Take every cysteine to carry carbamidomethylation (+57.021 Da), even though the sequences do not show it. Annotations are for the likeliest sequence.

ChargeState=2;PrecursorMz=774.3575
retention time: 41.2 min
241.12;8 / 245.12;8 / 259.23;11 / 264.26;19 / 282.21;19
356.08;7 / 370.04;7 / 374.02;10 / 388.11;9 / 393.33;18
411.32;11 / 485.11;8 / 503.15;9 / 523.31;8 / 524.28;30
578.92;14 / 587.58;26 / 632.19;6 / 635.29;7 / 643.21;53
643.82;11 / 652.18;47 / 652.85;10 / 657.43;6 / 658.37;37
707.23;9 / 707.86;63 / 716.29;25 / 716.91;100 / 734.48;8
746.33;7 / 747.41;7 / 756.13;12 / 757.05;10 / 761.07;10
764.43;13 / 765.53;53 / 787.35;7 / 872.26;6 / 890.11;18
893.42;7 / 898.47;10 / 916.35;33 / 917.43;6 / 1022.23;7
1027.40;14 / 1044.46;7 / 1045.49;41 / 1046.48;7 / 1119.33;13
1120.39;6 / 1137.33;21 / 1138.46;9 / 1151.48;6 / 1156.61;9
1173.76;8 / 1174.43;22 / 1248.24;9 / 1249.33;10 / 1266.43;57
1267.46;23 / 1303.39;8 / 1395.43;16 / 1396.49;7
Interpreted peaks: 282.21 y2 +EK[+6.0201]; 411.32 y3 +E; 524.28 y4 +L; 658.37 y5 +K[+6.0201]; 787.35 y6 +E; 916.35 y7 +E; 1045.49 y8 +E; 523.31 y8++; 1174.43 y9 +E; 1303.39 y10 +E; 652.18 y10++; 716.91 y11++ +E; 245.12 b2 +DE; 374.02 b3 +E; 503.15 b4 +E; 632.19 b5 +E; 761.07 b6 +E; 890.11 b7 +E; 1137.33 b9 +K[+6.0201]L; 1266.43 b10 +E; 1395.43 b11 +E; 898.47 y7-H2O; 1027.40 y8-H2O; 578.92 y9-H2O++; 643.21 y10-H2O++; 707.86 y11-H2O++; 356.08 b3-H2O; 485.11 b4-H2O; 872.26 b7-H2O; 1119.33 b9-H2O; 1249.33 b10-NH3; 765.53 prec-H2O++; 917.43 y7 isotope; 1046.48 y8 isotope; 1138.46 b9 isotope; 1267.46 b10 isotope; 1396.49 b11 isotope
Assignment: DEEEEEEK[+6.0201]LEEK[+6.0201]
Estimated probability: 99%
Mods: a heavy SILAC label on K8 and a heavy SILAC label on K12 | Calculated mass: 1546.6925 Da | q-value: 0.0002 | Source protein: Calnexin (Canx, P35564) | Taxon: Mus musculus | Observed mass: 1546.700 Da | Order not fixed by the main ion series: none

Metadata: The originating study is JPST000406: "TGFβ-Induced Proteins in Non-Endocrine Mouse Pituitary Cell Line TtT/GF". The material is from Mus musculus. The sample: strain: TtT/GF; material: cultured cells; silac mix: vehicle (light) and SB431542 TGFβ receptor I inhibitor (heavy); fraction: fraction 1. Protease: trypsin. Tandem mass spectra were obtained on LTQ Orbitrap. The fragment scans are low resolution (about ±0.5 m/z).